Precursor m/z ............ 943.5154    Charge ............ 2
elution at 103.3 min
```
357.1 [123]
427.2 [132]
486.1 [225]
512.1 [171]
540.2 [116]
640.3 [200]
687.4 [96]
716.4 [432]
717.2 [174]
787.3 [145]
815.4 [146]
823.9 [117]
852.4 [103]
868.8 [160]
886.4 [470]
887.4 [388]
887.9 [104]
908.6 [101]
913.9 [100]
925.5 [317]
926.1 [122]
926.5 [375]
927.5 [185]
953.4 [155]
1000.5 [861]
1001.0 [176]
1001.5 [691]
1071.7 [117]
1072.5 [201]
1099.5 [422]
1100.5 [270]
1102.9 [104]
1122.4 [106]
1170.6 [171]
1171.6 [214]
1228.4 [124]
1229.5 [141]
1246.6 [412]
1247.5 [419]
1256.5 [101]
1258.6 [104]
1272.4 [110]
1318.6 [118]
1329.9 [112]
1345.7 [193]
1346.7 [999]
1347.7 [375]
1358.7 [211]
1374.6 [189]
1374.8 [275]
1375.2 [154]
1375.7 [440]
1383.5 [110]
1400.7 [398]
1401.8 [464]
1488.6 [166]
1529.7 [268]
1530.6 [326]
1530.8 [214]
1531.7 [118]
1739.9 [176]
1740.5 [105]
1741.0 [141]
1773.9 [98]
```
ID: LADVLGAFVGQVTEEPIK - secure
PTMs: none
Molecular formula: C86H140N20O27
Calculated mass: 1885.0197 Da
Precursor error: -1.8 ppm
Intensity explained: 38%
Bonds covered: 9 of 17
Precursor neutral mass: 1885.016 Da
Order not fixed by the main ion series: L1-L5, G6-A7, G10-Q11, T13-E14, P16-I17
Peaks accounted for: 357.1 y3, 486.1 y4, 512.1 b5, 640.3 b7, 716.4 y6, 717.2 y6 iso1, 787.3 b8, 815.4 y7, 886.4 b9, 925.5 b10-H2O or y8-H2O, 1000.5 y9, 1071.7 b11, 1099.5 y10, 1100.5 y10 iso1, 1170.6 b12, 1246.6 y11, 1374.6 y13, 1400.7 b14, 1529.7 b15, 1739.9 b17

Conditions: Sample from Rhizobium cf. leguminosarum. Conditions of this sample: material: whole cell lysate; treatment: sulfoquinovose. Digestion protease: trypsin. The measurements used LTQ Orbitrap Elite as the mass spectrometer and CID for fragmentation. Fragment tolerance: 0.5 m/z.